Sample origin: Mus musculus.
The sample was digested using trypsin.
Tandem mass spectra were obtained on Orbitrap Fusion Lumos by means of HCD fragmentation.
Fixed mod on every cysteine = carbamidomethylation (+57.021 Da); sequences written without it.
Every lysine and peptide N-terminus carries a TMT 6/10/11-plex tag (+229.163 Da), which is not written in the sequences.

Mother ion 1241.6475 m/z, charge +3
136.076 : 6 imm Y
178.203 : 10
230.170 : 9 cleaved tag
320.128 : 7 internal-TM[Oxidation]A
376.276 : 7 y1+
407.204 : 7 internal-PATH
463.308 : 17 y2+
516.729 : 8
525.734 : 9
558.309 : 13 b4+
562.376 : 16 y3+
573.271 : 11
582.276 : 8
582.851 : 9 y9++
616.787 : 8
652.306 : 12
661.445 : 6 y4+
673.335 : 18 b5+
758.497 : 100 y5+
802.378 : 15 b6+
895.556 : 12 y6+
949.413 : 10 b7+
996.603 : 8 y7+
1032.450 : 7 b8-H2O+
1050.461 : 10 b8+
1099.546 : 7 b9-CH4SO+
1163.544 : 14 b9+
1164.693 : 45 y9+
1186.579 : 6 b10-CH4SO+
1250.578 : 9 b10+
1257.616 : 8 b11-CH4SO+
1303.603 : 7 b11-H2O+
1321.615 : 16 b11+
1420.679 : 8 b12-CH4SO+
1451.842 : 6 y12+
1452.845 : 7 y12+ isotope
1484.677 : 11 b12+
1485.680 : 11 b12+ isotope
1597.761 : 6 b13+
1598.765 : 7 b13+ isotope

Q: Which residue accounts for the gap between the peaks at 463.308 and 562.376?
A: Gap: 99.068 | Match: valine (V) | Residue mass: 99.068

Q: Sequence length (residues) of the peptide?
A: 31 residues long.

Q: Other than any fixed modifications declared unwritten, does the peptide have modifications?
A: Yes. On the peptide: oxidation on M7 and oxidation on M15.

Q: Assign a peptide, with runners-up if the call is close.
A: GGVDDEM[Oxidation]TLSAYITM[Oxidation]ALLESSLPATHPVVSK
Chance of being right: 0.99
Alternatives: -